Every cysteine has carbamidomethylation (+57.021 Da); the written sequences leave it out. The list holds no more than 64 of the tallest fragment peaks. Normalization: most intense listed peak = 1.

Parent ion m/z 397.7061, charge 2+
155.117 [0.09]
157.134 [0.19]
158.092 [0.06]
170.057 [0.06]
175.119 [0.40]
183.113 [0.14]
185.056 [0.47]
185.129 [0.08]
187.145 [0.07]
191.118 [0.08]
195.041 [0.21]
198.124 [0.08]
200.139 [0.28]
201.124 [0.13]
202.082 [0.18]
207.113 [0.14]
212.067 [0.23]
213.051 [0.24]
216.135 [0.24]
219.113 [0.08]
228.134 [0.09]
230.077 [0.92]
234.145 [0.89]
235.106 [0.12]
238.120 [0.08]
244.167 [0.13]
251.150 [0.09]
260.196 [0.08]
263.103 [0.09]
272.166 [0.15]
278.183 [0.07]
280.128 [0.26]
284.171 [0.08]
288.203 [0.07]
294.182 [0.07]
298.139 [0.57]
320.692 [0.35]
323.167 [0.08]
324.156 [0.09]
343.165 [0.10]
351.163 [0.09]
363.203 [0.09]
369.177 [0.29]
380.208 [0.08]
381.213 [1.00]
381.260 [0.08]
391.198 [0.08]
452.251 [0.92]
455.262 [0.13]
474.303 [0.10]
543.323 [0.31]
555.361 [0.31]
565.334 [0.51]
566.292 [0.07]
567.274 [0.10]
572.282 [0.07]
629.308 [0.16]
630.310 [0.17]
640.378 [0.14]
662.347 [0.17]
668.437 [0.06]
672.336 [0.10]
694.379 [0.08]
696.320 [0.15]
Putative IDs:
1. DNLAFSK (confident, 99%)
Molecular formula: C35H55N9O12 | Theoretical neutral mass: 793.3970 Da | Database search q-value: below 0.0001 | Source protein: Protein translocase subunit SecA (secA, O67718) | Species: Aquifex aeolicus | Neutral mass: 793.398 Da | Order not shown by the fragments: D1-N2, S6-K7
Peak assignments:
155.117 [0.09] unassigned
157.134 [0.19] internal LA-28
158.092 [0.06] unassigned
170.057 [0.06] unassigned
175.119 [0.40] unassigned
183.113 [0.14] unassigned
185.056 [0.47] unassigned
185.129 [0.08] internal LA
187.145 [0.07] unassigned
191.118 [0.08] internal AF-28
195.041 [0.21] unassigned
198.124 [0.08] unassigned
200.139 [0.28] internal NL-28
201.124 [0.13] unassigned
202.082 [0.18] a2
207.113 [0.14] internal FS-28
212.067 [0.23] b2-18
213.051 [0.24] b2-17
216.135 [0.24] y2-18
219.113 [0.08] internal AF
228.134 [0.09] internal NL
230.077 [0.92] b2
234.145 [0.89] y2
235.106 [0.12] internal FS
238.120 [0.08] unassigned
244.167 [0.13] unassigned
251.150 [0.09] unassigned
260.196 [0.08] unassigned
263.103 [0.09] unassigned
272.166 [0.15] unassigned
278.183 [0.07] unassigned
280.128 [0.26] unassigned
284.171 [0.08] unassigned
288.203 [0.07] unassigned
294.182 [0.07] unassigned
298.139 [0.57] unassigned
320.692 [0.35] unassigned
323.167 [0.08] unassigned
324.156 [0.09] unassigned
343.165 [0.10] b3
351.163 [0.09] unassigned
363.203 [0.09] y3-18
369.177 [0.29] unassigned
380.208 [0.08] unassigned
381.213 [1.00] y3
381.260 [0.08] unassigned
391.198 [0.08] unassigned
452.251 [0.92] y4
455.262 [0.13] unassigned
474.303 [0.10] unassigned
543.323 [0.31] unassigned
555.361 [0.31] unassigned
565.334 [0.51] y5
566.292 [0.07] unassigned
567.274 [0.10] unassigned
572.282 [0.07] unassigned
629.308 [0.16] unassigned
630.310 [0.17] unassigned
640.378 [0.14] unassigned
662.347 [0.17] y6-17
668.437 [0.06] unassigned
672.336 [0.10] unassigned
694.379 [0.08] unassigned
696.320 [0.15] unassigned

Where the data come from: The specimen is from Aquifex aeolicus. Recorded for this sample: strain: VF5; material: cells; medium: SME mineral medium with thiosulfate under H2/CO2; time: late exponential phase; extract: total protein extract (5% SDS), S-Trap digestion. The peptides come from proteins digested with trypsin. The peptide ions were fragmented by HCD; the mass spectrometer was Q Exactive.